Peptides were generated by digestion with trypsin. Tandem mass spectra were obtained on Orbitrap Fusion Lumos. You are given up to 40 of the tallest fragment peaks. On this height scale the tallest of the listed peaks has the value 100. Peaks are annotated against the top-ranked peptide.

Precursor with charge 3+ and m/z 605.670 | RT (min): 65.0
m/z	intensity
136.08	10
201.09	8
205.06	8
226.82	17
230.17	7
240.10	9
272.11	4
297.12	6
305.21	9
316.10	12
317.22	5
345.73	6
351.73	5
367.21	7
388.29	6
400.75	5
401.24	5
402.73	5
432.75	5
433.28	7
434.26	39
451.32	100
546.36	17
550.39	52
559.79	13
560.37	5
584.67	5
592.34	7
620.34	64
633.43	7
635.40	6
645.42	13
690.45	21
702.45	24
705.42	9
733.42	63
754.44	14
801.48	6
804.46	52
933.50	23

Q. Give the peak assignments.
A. 201.09 [internal AE], 205.06 [internal GM(+15.99)], 305.21 [whole tag], 434.26 [b1], 451.32 [y1], 550.39 [y2], 592.34 [a2], 620.34 [b2], 633.43 [y3-64], 690.45 [y4-64], 705.42 [a3], 733.42 [b3], 754.44 [y4], 804.46 [b4], 933.50 [b5]

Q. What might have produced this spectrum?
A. (+304.21)-EWLAEQGM(+15.99)VK(+304.21)
Estimated confidence: 0.99

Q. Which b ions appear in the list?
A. b1, b2, b3, b4 and b5.